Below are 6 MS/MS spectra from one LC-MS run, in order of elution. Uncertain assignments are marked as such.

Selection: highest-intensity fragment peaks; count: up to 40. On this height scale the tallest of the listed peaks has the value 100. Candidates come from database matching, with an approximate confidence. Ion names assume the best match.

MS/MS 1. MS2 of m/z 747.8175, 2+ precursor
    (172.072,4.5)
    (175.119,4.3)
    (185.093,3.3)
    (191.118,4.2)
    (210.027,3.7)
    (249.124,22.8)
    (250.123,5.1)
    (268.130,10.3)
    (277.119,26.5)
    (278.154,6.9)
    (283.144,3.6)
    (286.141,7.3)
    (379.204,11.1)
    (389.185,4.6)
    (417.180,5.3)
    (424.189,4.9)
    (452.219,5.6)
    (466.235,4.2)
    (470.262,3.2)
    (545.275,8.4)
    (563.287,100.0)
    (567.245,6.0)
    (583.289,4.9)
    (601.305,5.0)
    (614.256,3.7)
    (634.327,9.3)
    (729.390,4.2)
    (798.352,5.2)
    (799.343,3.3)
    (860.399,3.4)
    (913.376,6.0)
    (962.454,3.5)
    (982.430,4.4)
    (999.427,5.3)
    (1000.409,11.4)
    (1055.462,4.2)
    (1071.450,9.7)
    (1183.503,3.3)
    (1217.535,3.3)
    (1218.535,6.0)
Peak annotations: y2 +MK at 278.154; y4 +SS at 452.219; y5 +N(deam) at 567.245; y7 +TM at 799.343; y8 +N at 913.376; y9 +S at 1000.409; y10 +A at 1071.450; b2 +FE at 277.119; b3 +F at 424.189; a2 at 249.124
Hits:
1) FEFASNTMN(deam)SSMK - high
2) FEFASN(deam)TMNSSMK - very low
The doubt is over which residue is modified.

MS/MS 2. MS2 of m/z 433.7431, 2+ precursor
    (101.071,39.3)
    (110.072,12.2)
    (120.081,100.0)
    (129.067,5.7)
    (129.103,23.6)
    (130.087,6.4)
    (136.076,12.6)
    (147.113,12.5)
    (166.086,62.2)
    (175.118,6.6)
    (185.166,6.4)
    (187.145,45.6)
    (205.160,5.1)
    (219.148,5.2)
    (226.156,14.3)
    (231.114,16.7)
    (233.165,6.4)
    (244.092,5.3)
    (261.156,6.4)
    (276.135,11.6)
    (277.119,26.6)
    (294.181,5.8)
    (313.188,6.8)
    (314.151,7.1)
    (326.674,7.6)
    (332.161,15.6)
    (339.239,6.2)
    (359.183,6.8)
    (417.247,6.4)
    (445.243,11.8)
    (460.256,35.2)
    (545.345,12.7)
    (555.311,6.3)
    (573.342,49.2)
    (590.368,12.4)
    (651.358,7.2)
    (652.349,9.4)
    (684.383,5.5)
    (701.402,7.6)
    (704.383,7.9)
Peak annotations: y1 +F at 166.086; b2 +KP at 226.156; b3 +S at 313.188; b4 +F at 460.256; b5 +I at 573.342; b6 +Q at 701.402; y2-18 at 276.135; y2-17 at 277.119; a5 at 545.345; int PSF-18 at 314.151; int PSF at 332.161; int PSFI at 445.243; imm. Q at 101.071; imm. F at 120.081
Hits:
1) KPSFIQF - high

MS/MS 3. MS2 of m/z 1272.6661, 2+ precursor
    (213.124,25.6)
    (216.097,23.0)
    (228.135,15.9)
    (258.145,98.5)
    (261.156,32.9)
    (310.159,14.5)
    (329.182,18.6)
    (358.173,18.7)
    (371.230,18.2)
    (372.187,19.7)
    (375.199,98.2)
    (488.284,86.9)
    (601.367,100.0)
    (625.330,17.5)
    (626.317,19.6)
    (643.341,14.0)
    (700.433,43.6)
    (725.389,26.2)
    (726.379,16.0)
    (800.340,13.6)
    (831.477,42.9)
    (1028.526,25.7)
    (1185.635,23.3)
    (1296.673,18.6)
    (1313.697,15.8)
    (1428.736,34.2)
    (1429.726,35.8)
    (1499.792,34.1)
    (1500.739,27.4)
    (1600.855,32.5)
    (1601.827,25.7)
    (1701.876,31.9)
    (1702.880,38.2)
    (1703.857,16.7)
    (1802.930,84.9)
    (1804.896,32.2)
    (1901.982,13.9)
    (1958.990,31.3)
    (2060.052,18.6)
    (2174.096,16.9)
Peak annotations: y2 +NK at 261.156; y3 +N at 375.199; y4 +I at 488.284; y5 +I at 601.367; y6 +V at 700.433; y7 +M at 831.477; y9 +QK(bio) at 1313.697; y10 +D at 1428.736; y13 +TTA at 1701.876; y14 +T at 1802.930; y15 +V at 1901.982; y16 +G at 1958.990; y17 +T at 2060.052; y18 +N at 2174.096; b3 +SAV at 258.145; b4 +I at 371.230; b7 +NTG at 643.341; y3-17 at 358.173; y9-17 at 1296.673; b7-18 at 625.330; b7-17 at 626.317; b8-17 at 725.389; b11-17 at 1028.526; int NT at 216.097; int IN at 228.135; int INT at 329.182; int NTGV at 372.187; y13 iso1 at 1702.880
Hits:
1) SAVINTGVTTTADQK(bio)MVIINNK - high

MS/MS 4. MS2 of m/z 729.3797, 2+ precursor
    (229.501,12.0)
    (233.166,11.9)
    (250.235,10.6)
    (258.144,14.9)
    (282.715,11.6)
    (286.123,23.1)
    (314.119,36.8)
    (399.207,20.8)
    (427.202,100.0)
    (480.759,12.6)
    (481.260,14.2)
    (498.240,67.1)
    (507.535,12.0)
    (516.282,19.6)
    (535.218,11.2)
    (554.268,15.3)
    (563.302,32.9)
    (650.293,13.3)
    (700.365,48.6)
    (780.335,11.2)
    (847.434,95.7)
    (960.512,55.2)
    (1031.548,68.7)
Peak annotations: y5 at 563.302; y6 +H at 700.365; y7 +F at 847.434; y8 +I at 960.512; y8^2 at 480.759; y9 +A at 1031.548; y9^2 at 516.282; b3 +C(pyrocam)GI at 314.119; b4 +L at 427.202; b5 +A at 498.240; y2-18 at 258.144; a3 at 286.123; a4 at 399.207; y8^2 iso1 at 481.260
Hits:
1) C(pyrocam)GILAIFHSSIEK - moderate

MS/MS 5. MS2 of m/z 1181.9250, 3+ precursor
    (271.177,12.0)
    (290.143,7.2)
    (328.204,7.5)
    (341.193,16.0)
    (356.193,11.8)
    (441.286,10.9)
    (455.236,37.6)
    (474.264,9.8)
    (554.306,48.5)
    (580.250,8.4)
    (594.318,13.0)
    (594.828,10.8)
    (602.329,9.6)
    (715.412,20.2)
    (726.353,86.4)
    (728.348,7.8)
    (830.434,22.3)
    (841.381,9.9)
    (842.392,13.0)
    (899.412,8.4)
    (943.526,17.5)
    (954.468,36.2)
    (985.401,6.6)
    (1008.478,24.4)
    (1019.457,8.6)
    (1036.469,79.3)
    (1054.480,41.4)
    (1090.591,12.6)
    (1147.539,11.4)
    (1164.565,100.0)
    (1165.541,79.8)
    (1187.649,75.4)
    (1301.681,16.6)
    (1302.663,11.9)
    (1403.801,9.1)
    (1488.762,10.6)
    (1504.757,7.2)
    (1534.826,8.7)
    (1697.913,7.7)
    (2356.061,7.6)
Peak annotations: y2 +DR at 290.143; y4 +AI at 474.264; y5 +Q at 602.329; y6 +L at 715.412; y7 +D at 830.434; y8 +I at 943.526; y9 +F at 1090.591; y10 +P at 1187.649; y10^2 at 594.318; y11 +N at 1301.681; b5 at 356.193; b22 at 2356.061
Hits:
1) AGGLGINLTAANHVIMYDEDWNPFIDLQAIDR selected as M+1 - high

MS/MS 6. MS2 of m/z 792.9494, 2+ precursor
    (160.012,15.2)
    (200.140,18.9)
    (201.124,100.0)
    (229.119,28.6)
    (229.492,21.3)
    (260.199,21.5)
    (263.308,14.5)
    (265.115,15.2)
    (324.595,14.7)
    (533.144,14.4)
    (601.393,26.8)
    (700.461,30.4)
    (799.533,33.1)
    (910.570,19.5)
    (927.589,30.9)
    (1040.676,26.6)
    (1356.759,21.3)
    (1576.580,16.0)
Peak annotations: y2 +LK at 260.199; y5 +LDL at 601.393; y6 +V at 700.461; y7 +V at 799.533; y8 +Q at 927.589; y9 +I at 1040.676; b2 +DL at 229.119; y8-17 at 910.570; a2 at 201.124
Hits:
1) DLSN(deam)NIQVVLDLLK - low
2) DLSNN(deam)IQVVLDLLK - very low

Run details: Experimental condition: organism: Plasmodium falciparum; strain: NF54; extract: streptavidin pull-down of biotinylated proteins; method: nanoLC-MS/MS Orbitrap Exploris 480 DDA positive mode. The protein sample was treated with trypsin for digestion. How were the ions fragmented? By HCD.